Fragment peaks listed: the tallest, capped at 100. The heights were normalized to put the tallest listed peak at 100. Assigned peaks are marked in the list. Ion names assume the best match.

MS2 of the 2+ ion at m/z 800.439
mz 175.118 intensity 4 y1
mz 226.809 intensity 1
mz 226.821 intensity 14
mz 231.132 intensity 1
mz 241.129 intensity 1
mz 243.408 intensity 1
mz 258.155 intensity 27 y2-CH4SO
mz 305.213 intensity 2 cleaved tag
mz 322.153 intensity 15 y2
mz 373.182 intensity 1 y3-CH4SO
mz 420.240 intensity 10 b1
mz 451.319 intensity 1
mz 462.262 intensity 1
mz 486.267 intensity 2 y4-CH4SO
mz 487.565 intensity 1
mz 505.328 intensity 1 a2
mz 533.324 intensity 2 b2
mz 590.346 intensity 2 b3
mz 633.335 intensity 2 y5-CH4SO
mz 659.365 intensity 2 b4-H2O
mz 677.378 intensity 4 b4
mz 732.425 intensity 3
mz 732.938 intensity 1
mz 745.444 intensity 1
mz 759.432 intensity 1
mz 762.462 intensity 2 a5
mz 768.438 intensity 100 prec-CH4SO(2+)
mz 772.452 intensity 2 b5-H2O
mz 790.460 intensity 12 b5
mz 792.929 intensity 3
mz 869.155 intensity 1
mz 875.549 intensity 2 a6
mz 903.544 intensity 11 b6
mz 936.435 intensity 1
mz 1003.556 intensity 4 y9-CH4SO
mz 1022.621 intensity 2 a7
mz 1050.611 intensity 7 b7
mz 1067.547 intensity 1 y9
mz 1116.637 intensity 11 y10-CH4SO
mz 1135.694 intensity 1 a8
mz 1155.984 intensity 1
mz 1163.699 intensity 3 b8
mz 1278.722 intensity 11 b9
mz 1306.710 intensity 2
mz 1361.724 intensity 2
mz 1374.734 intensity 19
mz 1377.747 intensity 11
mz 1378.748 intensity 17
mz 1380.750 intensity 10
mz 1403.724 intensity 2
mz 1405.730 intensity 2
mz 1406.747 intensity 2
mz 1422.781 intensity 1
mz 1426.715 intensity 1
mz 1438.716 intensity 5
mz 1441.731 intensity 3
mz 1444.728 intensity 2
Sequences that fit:
#1 [+304.2071]-DLGSLIFIDM[+15.9949]R (confident, 99%)
Formula: C65[13C]7H119N15[15N]2O21S
Calculated monoisotopic mass: 1598.8663 Da
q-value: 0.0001
Observed mass: 1598.863 Da
Residues whose order the peaks leave open: none

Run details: Proteins were digested with trypsin. MS used: Orbitrap Fusion Lumos.